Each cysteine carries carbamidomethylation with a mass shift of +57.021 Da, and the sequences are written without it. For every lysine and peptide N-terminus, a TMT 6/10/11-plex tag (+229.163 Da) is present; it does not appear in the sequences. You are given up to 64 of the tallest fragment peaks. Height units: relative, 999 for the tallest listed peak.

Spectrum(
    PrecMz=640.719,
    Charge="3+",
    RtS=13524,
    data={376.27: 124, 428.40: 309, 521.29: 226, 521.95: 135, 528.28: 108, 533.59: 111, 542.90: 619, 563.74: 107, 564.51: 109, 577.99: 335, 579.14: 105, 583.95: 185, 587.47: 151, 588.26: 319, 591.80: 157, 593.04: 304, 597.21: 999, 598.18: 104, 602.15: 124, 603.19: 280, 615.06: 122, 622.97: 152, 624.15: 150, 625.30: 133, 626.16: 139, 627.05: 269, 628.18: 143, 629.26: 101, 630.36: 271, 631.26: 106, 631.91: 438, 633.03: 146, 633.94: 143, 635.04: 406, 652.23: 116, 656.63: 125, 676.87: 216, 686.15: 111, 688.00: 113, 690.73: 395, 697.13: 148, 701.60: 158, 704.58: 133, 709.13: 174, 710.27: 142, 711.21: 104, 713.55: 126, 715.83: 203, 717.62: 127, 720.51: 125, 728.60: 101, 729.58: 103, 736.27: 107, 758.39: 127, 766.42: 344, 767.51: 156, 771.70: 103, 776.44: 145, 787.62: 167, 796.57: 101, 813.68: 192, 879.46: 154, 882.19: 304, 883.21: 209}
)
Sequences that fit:
* RNLIEWLNKYI 98%
Modified residues: only the fixed ones; Calculated monoisotopic mass: 1919.1398 Da; Cleavages seen: 5 of 10; Protein match: Carboxymethylenebutenolidase homolog (Cmbl, Q7TP52); Position in protein: 235-245; Neutral mass: 1919.135 Da
Labelled peaks:
b10^3 597.21
b9^3 542.90
y4 766.42
b7^2 577.99
b5^2 428.40
b6^2 521.29
b9^2 813.68
y4 M+1 767.51
y5 879.46
y6^2 533.59

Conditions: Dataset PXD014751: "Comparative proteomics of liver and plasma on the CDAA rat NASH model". Organism: Rattus norvegicus. Conditions of this sample: strain: Han Wistar (RjHan:WI); time: 12 weeks on diet; diet: CDAA and CSAA animals mixed in one TMT plex. The enzyme used for digestion was trypsin. Instrument = Orbitrap Fusion Lumos; fragmentation = CID. Low-resolution MS/MS; allow 0.5 m/z on fragment masses.